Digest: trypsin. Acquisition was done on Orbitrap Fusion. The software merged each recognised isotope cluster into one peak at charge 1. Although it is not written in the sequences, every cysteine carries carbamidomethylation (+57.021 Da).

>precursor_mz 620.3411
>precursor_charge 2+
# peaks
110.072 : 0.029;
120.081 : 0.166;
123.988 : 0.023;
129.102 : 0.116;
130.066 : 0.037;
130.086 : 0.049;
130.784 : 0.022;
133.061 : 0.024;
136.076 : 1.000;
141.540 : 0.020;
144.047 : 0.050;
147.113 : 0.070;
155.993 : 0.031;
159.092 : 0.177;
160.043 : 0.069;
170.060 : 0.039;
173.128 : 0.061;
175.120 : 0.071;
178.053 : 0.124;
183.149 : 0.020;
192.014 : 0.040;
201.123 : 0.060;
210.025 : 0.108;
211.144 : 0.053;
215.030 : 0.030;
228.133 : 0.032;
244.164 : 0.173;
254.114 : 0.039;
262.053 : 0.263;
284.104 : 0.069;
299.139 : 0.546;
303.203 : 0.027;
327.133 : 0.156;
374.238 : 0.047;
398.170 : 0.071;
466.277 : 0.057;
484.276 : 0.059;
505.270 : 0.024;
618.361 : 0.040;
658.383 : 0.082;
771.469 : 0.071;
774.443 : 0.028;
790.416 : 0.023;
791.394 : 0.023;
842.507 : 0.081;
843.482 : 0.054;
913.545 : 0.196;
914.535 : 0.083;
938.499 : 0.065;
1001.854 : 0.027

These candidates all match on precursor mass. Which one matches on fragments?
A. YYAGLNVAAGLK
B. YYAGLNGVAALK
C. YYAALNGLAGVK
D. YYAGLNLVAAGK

Answer: C
Matched b and y ions by option: 5 for A, 5 for B, 9 for C and 5 for D.

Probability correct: 0.99
Fragment assignments: 129.102 is y1-H2O | 130.086 is y1-NH3 | 136.076 is Imm-Y | 147.113 is y1 | 228.133 is int(LN) | 299.139 is a2 | 303.203 is y3 | 327.133 is b2 | 374.238 is y4 | 398.170 is b3 | 658.383 is y7 | 771.469 is y8 | 842.507 is y9 | 913.545 is y10